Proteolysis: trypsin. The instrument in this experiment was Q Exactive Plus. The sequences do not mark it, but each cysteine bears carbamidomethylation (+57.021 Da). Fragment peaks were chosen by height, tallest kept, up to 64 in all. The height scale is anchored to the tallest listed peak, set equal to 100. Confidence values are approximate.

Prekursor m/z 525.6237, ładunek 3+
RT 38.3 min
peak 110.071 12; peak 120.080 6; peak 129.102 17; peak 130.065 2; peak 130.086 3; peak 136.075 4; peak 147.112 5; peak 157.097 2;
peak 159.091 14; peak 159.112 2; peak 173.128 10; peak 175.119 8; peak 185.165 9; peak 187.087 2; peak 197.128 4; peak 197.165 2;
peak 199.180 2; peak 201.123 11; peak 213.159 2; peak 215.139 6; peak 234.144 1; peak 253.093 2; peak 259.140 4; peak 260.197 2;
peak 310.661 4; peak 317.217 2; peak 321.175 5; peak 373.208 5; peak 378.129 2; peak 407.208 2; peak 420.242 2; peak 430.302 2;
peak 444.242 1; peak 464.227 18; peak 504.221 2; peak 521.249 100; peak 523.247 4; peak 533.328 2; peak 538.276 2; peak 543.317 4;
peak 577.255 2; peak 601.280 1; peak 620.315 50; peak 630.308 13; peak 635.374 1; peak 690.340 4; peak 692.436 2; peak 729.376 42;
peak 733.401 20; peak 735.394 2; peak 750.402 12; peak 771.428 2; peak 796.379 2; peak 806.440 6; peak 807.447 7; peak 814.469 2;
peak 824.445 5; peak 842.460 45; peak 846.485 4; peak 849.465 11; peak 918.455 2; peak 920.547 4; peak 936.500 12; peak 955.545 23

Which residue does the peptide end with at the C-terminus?
Arginine, written R.

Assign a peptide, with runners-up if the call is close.
1. KSDIGEVLLVGGMTR (very strong)

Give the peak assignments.
y5 (521.25), y6 (620.32), b8 (842.46), b7 (729.38), b9 (955.55), y7 (733.40), y4 (464.23), internal VG-CO (129.10), b6 (630.31), internal VL-CO (185.17), y1 (175.12), b8-H2O (824.45), y2-NH3 (259.14), y8 (846.49), y6^2 (310.66), y5-NH3 (504.22), internal VL (213.16), internal VG (157.10), y3 (407.21), a8 (814.47), b4 (444.24)

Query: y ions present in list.
y1, y3, y4, y5, y6, y7 and y8.

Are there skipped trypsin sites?
1 missed: after K1.

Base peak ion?
mz=521.249; ion=y5; description=the last 5 residues (GGMTR), charge 1+